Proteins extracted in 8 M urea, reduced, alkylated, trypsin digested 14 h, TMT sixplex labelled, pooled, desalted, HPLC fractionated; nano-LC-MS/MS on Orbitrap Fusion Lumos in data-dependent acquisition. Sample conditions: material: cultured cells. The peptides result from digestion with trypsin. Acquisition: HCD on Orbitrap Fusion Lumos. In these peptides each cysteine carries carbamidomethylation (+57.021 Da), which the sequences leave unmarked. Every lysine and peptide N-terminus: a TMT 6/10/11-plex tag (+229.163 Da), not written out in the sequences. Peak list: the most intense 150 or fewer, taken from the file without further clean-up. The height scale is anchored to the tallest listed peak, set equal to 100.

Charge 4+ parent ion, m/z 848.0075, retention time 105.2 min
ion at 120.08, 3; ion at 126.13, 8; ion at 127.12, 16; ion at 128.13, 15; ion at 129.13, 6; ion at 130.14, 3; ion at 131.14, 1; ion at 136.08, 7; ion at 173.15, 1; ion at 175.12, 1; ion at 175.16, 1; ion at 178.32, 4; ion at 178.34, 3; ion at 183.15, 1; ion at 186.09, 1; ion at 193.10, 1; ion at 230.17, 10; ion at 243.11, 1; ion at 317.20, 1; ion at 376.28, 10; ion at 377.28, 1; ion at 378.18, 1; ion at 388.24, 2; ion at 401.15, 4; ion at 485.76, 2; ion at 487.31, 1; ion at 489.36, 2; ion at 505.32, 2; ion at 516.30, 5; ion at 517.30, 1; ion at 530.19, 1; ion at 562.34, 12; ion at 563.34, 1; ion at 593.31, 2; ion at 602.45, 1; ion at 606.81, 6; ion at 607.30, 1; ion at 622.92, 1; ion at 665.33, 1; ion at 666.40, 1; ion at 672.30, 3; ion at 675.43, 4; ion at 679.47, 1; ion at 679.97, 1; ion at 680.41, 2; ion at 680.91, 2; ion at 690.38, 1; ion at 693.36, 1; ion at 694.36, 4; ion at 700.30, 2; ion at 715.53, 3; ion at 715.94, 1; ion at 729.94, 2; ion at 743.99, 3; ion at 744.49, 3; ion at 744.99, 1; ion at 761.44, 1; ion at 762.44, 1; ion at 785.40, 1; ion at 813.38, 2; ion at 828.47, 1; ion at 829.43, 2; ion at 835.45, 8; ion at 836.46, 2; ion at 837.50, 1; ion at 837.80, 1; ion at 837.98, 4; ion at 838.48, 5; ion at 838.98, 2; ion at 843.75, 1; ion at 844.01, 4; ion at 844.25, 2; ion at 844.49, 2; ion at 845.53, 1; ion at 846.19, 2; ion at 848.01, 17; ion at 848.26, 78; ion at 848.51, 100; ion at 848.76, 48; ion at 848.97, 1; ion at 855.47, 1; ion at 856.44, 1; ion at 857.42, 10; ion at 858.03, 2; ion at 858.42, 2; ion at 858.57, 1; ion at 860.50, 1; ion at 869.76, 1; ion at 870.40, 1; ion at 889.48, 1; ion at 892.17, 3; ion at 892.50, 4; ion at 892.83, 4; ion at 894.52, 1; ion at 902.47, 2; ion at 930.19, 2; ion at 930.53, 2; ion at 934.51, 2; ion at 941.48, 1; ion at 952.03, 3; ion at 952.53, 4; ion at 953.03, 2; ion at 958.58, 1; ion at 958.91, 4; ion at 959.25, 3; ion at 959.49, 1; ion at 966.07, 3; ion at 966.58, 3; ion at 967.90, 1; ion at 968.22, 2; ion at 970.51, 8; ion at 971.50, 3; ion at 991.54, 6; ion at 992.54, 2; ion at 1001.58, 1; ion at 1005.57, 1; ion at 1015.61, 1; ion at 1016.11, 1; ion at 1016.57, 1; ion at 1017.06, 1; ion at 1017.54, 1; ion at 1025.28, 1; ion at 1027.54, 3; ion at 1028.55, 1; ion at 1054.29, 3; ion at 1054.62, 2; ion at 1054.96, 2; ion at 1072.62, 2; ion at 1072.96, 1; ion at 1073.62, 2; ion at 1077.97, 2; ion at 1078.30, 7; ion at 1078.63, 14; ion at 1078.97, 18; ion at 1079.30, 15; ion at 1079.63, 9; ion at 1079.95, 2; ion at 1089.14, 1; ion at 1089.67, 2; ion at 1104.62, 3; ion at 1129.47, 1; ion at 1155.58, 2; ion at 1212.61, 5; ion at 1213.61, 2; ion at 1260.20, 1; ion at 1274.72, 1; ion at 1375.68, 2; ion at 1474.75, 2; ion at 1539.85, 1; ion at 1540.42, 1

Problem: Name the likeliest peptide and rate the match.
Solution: {"SAQPIEKFVTDIDELGKDLLLK": 0.99}

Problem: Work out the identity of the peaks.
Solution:
| m/z | ion |
|---|---|
| 120.08 | imm(F) |
| 126.13 | tag reporter |
| 127.12 | tag reporter |
| 128.13 | tag reporter |
| 129.13 | tag reporter |
| 130.14 | tag reporter |
| 131.14 | tag reporter |
| 230.17 | tag ion |
| 317.20 | b1 |
| 376.28 | y1 |
| 377.28 | y1 13C |
| 388.24 | b2 |
| 489.36 | y2 |
| 516.30 | b3 |
| 517.30 | b3 13C |
| 602.45 | y3 |
| 622.92 | y7²⁺ |
| 679.47 | y8²⁺ |
| 679.97 | y8²⁺ 13C |
| 680.41 | b8²⁺ |
| 680.91 | b8²⁺ 13C |
| 715.53 | y4 |
| 729.94 | b9²⁺ |
| 743.99 | y9²⁺ |
| 744.49 | y9²⁺ 13C |
| 744.99 | y9²⁺ 13C2 |
| 837.98 | b11²⁺ |
| 838.48 | b11²⁺ 13C |
| 838.98 | b11²⁺ 13C2 |
| 843.75 | precursor-NH3⁴⁺ |
| 845.53 | y16³⁺ |
| 848.01 | precursor⁴⁺ |
| 855.47 | b6 |
| 858.03 | y11²⁺ |
| 892.17 | b18³⁺ |
| 892.50 | b18³⁺ 13C |
| 892.83 | b18³⁺ 13C2 |
| 894.52 | b12²⁺ |
| 952.03 | b13²⁺ |
| 952.53 | b13²⁺ 13C |
| 953.03 | b13²⁺ 13C2 |
| 958.58 | y19³⁺ |
| 958.91 | y19³⁺ 13C |
| 959.25 | y19³⁺ 13C2 |
| 966.07 | y13²⁺ |
| 966.58 | y13²⁺ 13C |
| 1015.61 | y14²⁺ |
| 1016.11 | y14²⁺ 13C |
| 1016.57 | b14²⁺ |
| 1089.14 | y15²⁺ |

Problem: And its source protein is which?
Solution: Cyclin-dependent kinase 6 (CDK6, Q00534), residues 258 to 279.

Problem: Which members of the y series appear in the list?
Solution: y1, y2, y3, y4, y7, y8, y9, y11, y13, y14, y15, y16 and y19.